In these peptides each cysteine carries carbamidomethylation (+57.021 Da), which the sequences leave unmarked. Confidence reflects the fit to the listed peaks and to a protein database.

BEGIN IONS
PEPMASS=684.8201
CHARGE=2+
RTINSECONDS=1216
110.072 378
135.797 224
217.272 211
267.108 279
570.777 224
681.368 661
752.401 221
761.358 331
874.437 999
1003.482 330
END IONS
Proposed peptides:
- MPHELSGGEQQR (90%)
Calculated monoisotopic mass: 1367.6252 Da | Precursor error: +0.3 ppm | Cleavages seen: 4 of 11 | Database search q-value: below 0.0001 | Protein: Cell division ATP-binding protein FtsE (ftsE, A0A4Y4B7T2)
Labelled peaks: {"874.437": "y8", "110.072": "imm H", "761.358": "y7", "1003.482": "y9", "267.108": "HE internal", "570.777": "y10^2+"}

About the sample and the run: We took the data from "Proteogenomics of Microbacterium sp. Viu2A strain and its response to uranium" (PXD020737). Organism of origin: Microbacterium sp. The sample: strain: Viu2A. For digestion, trypsin was used. MS instrument: Q Exactive HF.